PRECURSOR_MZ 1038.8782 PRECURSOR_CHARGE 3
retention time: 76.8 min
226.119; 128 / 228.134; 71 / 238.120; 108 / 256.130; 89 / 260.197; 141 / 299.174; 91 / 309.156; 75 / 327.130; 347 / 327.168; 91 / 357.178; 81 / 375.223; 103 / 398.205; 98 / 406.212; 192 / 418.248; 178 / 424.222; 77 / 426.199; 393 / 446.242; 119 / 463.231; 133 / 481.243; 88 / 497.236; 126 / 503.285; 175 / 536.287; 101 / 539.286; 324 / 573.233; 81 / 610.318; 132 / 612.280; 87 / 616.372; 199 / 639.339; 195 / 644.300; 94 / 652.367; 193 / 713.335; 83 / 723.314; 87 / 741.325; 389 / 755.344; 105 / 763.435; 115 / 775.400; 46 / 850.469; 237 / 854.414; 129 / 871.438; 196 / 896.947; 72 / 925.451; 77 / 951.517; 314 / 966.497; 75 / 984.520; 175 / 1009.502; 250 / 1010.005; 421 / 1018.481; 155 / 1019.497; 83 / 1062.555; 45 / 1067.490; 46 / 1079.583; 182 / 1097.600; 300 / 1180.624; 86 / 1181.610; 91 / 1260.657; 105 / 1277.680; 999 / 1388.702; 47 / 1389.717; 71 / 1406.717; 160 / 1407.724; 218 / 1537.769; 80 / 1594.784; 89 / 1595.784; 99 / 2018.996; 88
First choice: AGVFAPNDVIIPAGPTGMEPTQTSFLQDLK [0.99]
Formula: C140H220N34O44S; Monoisotopic mass: 3113.5743 Da; Precursor error: +12.3 ppm; Bonds covered: 20 of 29; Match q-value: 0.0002; Source protein: Large ribosomal subunit protein uL10 (rplp0, P22685); Residues: 112-141; Measured neutral mass: 3113.613 Da; Residues whose order the peaks leave open: A1-V3, F4-A5, P6-V9, P12-A13, P15-T16, L29-K30
Peak annotations: int PAG (226.119); b3 (228.134); int GPT-H2O (238.120); int GPT (256.130); y2 (260.197); int PTQ-H2O (309.156); int PND (327.130); int PTQ (327.168); int LQD (357.178); y3 (375.223); a5 (418.248); int PAGPT (424.222); int PNDV (426.199); b5 (446.242); int PAGPTG (481.243); y4 (503.285); int PNDVI (539.286); y5 (616.372); y11²⁺ (639.339); int PNDVII (652.367); b8-NH3 (755.344); y6 (763.435); y7 (850.469); b9-NH3 (854.414); b9 (871.438); y16²⁺ (896.947); y17²⁺ (925.451); y8 (951.517); b10-H2O (966.497); b10 (984.520); y19²⁺ (1009.502); y19²⁺ isotope (1010.005); y9-NH3 (1062.555); y9 (1079.583); b11 (1097.600); y10 (1180.624); y11-NH3 (1260.657); y11 (1277.680); y12-H2O (1388.702); y12-NH3 (1389.717); y12 (1406.717); y12 isotope (1407.724); y13 (1537.769); y14 (1594.784); y14 isotope (1595.784); b21-NH3 (2018.996)

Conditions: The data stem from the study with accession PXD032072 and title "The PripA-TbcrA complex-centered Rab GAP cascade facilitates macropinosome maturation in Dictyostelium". Sample origin: Dictyostelium discoideum. Peptides were produced with trypsin as the protease. The fragmentation method was HCD, and the measurements were made on Q Exactive.